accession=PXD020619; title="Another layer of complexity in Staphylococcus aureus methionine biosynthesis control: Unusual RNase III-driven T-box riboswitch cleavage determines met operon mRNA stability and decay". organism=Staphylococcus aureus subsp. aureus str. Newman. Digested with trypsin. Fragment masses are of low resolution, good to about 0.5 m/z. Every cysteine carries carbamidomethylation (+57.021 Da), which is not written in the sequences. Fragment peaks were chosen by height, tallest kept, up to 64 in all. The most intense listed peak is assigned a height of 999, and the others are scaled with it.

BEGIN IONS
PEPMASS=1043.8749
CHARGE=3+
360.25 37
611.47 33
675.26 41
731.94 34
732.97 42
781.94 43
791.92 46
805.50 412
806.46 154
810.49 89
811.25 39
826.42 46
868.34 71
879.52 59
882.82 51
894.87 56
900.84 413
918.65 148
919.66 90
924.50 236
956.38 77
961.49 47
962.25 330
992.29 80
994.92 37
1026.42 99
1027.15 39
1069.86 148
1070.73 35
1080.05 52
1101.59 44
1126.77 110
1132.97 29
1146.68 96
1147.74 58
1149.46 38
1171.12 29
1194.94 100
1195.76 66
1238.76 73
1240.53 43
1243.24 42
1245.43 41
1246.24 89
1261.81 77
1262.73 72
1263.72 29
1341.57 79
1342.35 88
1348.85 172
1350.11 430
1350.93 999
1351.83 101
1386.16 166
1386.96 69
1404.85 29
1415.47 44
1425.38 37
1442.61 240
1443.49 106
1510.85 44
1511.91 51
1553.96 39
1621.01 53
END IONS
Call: FVLAPLTHISSNDDGTISDVELPYIEKR
Estimated confidence: 99%
Precursor mass error: -0.0 ppm; Intensity explained: 56%; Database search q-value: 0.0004; Protein: NADH-dependent flavin oxidoreductase (NWMN_0826, A0A0H3KBS1); Protein's organism: Staphylococcus aureus; Order not fixed by the main ion series: F1-V2, P5-L6, S11-D14, T16-I17, V20-E21, P23-R28
Assignments: 1350.11 -> y24²⁺ or b25²⁺; 900.84 -> y24³⁺; 805.50 -> y6; 962.25 -> y26³⁺; 1442.61 -> y26²⁺; 924.50 -> y25³⁺; 1348.85 -> y11; 1386.16 -> y25²⁺; 806.46 -> y6 iso1; 1069.86 -> y19²⁺; 918.65 -> y7; 1194.94 -> y21²⁺; 1026.42 -> y18²⁺; 1146.68 -> y9; 919.66 -> y7 iso1; 810.49 -> y14²⁺; 992.29 -> b19²⁺ or b9; 1261.81 -> y10; 879.52 -> b8; 1147.74 -> y9 iso1; 1511.91 -> b14 iso1; 1510.85 -> b14; 781.94 -> y13²⁺; 1245.43 -> y22²⁺; 360.25 -> b3